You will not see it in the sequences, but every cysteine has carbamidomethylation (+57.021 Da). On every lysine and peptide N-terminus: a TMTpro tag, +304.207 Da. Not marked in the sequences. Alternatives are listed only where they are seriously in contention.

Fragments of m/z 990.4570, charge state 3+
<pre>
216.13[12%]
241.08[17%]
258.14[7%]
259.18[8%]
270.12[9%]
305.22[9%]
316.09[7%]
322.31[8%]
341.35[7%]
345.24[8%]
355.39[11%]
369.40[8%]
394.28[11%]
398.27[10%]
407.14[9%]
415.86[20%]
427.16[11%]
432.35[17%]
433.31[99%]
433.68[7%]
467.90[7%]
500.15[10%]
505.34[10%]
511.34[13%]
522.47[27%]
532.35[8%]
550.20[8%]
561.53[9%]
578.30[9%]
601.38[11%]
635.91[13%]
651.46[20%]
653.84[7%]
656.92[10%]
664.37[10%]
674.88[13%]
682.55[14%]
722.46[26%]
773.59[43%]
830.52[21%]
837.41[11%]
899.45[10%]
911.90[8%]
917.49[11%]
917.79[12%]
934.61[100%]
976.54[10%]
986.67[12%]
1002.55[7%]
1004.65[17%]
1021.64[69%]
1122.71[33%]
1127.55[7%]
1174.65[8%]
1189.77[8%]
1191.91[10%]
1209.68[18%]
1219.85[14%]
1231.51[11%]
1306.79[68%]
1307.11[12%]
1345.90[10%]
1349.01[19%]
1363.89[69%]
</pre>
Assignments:
322.31,y2 +FR
522.47,y4 +SL
651.46,y5 +E
722.46,y6 +A
837.41,y7 +D
934.61,y8 +P
467.90,y8++
1021.64,y9 +S
1122.71,y10 +T
1209.68,y11 +S
1306.79,y12 +P
653.84,y12++
1363.89,y13 +G
682.55,y13++
433.31,b1 +Q
773.59,b4 +PNE
830.52,b5 +G
1004.65,b7 +SS
1219.85,b9 +SQ
986.67,b7-H2O
917.49,b6 or y8-NH3
Shortlist:
#1 QPNEGSSSQEEEGPSTSPDAESLFR (prob. 99%)
Chemical formula: C116[13C]7H190N32[15N]2O51
Monoisotopic mass: 2968.3495 Da
Mass error: -0.1 ppm
Share of listed intensity explained: 61%
Protein: Melanoma-associated antigen 4 (MAGEA4, P43358)
Measured neutral mass: 2968.349 Da
Order taken from the database: P2-E4, S8-Q9, S22-L23, F24-R25

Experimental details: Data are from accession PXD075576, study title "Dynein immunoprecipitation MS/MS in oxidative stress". The sample was obtained from Homo sapiens. The digest was prepared with trypsin. Note that the data were acquired on Orbitrap Eclipse with HCD fragmentation. Fragment tolerance: 0.5 m/z.